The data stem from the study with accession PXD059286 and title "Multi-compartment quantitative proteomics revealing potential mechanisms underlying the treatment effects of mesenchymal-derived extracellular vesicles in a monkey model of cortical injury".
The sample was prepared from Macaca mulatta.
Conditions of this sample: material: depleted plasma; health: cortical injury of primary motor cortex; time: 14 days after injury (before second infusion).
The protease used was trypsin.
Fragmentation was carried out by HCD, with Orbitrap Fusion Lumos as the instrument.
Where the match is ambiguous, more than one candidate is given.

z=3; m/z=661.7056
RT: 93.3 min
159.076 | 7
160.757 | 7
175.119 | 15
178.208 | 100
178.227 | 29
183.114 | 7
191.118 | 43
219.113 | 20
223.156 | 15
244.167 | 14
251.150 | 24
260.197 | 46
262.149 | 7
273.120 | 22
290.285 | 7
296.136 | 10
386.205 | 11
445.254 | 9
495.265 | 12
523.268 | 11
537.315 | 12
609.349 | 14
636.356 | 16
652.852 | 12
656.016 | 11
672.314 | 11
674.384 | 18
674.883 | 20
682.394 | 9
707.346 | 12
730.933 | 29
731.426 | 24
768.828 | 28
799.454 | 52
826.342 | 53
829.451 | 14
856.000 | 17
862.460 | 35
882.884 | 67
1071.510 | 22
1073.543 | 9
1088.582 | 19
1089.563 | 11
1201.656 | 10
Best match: SANLHLPRLAITGTYDLK [0.90]
Calculated mass: 1982.0949 Da; Precursor mass error: +0.0 ppm; Residues the ladder does not order: S1-A2, P7-R8, L9-A10, I11-D16, L17-K18
Annotated peaks: [(260.20, "y2 +LK"), (674.38, "y12^2"), (730.93, "y13^2 +L"), (799.45, "y14^2 +H"), (856.00, "y15^2 +L"), (159.08, "b2 +SA"), (273.12, "b3 +N"), (386.21, "b4 +L"), (523.27, "b5 +H"), (636.36, "b6 +L"), (445.25, "b8^2 +PR"), (537.32, "b10^2 +LA"), (862.46, "b16^2"), (495.27, "a5"), (674.88, "y12^2 13C")]